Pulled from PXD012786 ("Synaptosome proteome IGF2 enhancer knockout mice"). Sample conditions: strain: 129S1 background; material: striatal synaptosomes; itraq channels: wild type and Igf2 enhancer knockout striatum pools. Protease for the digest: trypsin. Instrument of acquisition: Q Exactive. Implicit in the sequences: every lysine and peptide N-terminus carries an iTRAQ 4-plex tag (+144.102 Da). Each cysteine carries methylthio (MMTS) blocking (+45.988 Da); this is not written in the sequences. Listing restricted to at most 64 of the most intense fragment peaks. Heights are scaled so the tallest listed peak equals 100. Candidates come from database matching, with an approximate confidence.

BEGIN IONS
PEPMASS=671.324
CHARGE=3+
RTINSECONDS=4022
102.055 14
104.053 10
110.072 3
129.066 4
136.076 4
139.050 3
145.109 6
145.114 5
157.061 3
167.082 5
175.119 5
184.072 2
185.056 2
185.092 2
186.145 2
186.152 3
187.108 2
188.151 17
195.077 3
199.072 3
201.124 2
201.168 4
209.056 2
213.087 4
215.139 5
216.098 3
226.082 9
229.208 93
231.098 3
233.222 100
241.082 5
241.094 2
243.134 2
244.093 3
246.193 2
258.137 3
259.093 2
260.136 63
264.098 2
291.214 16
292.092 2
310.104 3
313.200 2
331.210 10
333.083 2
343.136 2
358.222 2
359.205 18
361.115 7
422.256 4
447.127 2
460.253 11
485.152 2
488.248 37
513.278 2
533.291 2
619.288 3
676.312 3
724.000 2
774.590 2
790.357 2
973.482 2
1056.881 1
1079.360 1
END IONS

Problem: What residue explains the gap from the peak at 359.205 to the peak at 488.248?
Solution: Gap of 129.043 observed, consistent with residue mass 129.043 for glutamate (E).

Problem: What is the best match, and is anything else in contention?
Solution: DVEMGNSVIEENEMK 99%

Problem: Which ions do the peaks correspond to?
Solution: 102.055 [immonium E], 104.053 [immonium M], 145.109 [intact tag], 260.136 [b1], 291.214 [y1], 331.210 [a2], 359.205 [b2], 422.256 [y2], 460.253 [a3], 488.248 [b3], 533.291 [y3-H2O], 619.288 [b4], 676.312 [b5], 790.357 [b6]